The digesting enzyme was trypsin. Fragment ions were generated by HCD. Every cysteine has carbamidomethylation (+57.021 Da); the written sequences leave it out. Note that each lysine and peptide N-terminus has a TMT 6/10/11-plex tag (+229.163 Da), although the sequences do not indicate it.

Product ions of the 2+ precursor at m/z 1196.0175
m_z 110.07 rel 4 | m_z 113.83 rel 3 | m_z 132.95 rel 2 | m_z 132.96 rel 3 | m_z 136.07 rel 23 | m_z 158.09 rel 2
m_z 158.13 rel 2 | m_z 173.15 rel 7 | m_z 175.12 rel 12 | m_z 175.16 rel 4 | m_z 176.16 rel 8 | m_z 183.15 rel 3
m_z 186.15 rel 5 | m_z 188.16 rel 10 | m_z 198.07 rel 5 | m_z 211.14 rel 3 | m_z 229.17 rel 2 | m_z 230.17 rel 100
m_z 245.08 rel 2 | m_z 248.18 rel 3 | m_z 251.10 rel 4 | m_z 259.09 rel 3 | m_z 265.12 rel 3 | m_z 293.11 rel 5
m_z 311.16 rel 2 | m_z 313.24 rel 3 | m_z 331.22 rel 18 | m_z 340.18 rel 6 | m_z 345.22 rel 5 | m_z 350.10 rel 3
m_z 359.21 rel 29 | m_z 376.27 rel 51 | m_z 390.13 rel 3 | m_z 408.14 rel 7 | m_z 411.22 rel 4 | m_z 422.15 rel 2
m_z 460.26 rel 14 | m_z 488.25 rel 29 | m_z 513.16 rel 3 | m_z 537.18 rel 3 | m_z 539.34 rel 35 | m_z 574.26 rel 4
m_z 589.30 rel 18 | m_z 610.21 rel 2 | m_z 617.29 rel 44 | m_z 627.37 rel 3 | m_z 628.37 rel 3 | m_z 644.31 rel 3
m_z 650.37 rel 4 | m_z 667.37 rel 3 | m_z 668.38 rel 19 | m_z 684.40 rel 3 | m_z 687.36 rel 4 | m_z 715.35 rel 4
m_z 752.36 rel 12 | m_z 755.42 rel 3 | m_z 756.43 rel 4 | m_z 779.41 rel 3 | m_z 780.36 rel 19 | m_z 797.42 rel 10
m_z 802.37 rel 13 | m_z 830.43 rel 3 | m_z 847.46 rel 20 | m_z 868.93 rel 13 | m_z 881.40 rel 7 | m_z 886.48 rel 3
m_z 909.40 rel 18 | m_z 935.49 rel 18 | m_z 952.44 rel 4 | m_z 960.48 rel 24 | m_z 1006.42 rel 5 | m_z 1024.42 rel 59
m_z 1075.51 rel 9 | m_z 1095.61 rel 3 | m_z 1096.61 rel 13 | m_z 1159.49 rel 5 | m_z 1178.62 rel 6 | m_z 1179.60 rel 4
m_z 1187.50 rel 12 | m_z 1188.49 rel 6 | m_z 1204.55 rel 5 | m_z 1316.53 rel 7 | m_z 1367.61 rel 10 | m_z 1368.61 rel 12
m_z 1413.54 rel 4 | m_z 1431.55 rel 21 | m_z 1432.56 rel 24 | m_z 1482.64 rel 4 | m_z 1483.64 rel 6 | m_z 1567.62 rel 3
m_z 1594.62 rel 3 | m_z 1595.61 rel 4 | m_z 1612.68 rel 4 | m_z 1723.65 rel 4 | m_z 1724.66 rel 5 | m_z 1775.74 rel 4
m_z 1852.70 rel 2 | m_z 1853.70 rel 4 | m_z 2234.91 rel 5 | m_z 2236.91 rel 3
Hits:
#1 EEEYEDYEDYEEYK	very high, 99%
Elemental formula: C101[13C]8H149N17[15N]2O41
Calculated mass: 2390.0367 Da
Share of listed intensity explained: 70%
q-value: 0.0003
Order not fixed by the main ion series: none
Annotated peaks: imm. Y (136.07), whole tag (230.17), ED internal (245.08), EE internal (259.09), EY-CO internal (265.12), EY internal (293.11), a1 (331.22), b1 (359.21), y1 (376.27), YED-H2O internal (390.13), YED internal (408.14), EEY internal (422.15), a2 (460.26), b2 (488.25), EYED internal (537.18), y2 (539.34), a3 (589.30), b3 (617.29), y3-H2O (650.37), y3 (668.38), a4 (752.36), y4-H2O (779.41), b4 (780.36), y4 (797.42), a5 (881.40), b5 (909.40), y5 (960.48), b6-H2O (1006.42), b6 (1024.42), y6 (1075.51), y7 (1204.55), b8 (1316.53), y8 (1367.61), y8 13C (1368.61), b9-H2O (1413.54), b9 (1431.55), b9 13C (1432.56), y9 (1482.64), y9 13C (1483.64), b10 (1594.62), b11 (1723.65), b11 13C (1724.66), b12 (1852.70), b12 13C (1853.70)